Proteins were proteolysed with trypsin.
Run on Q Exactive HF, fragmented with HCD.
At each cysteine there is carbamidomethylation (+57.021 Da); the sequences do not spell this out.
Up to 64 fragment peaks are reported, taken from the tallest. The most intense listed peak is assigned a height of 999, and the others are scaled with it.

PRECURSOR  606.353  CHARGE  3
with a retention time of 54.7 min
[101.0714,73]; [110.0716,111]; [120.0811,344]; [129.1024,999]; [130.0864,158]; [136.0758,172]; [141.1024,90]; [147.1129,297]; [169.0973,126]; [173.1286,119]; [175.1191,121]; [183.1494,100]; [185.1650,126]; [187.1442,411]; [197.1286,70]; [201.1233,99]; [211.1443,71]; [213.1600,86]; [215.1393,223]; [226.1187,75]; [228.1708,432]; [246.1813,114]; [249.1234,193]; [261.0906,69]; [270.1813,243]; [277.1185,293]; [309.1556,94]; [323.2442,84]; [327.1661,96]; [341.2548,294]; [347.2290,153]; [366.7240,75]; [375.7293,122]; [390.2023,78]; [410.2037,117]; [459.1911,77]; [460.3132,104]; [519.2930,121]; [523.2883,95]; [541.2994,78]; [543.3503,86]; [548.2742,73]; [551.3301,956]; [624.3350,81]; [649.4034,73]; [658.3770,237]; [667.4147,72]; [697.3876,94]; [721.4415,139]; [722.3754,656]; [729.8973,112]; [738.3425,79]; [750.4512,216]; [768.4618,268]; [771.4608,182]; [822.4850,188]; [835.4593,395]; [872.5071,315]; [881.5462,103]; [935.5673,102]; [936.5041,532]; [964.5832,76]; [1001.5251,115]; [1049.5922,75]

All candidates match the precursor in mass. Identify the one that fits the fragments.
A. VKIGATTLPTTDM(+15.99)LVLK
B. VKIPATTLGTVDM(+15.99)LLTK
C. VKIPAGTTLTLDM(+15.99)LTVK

Option: C; peptide: VKIPAGTTLTLDM(+15.99)LTVK.

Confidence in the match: confident, 99%
Ions assigned:
* 129.1024 = y1-18
* 722.3754 = y6
* 936.5041 = y8
* 228.1708 = b2
* 835.4593 = y7
* 872.5071 = y8-64
* 147.1129 = y1
* 341.2548 = b3
* 768.4618 = b8
* 658.3770 = y6-64
* 750.4512 = b8-18
* 771.4608 = y7-64
* 130.0864 = y1-17
* 347.2290 = y3
* 375.7293 = b8-18^2
* 246.1813 = y2
* 729.8973 = y14-18^2
* 460.3132 = y4
* 881.5462 = b9
* 327.1661 = PAGT internal
* 543.3503 = y5-64
* 323.2442 = b3-18
* 541.2994 = PAGTTL internal
* 964.5832 = b10-18
* 1049.5922 = y9
* 226.1187 = PAG internal
* 649.4034 = b7-18
* 667.4147 = b7
* 211.1443 = b2-17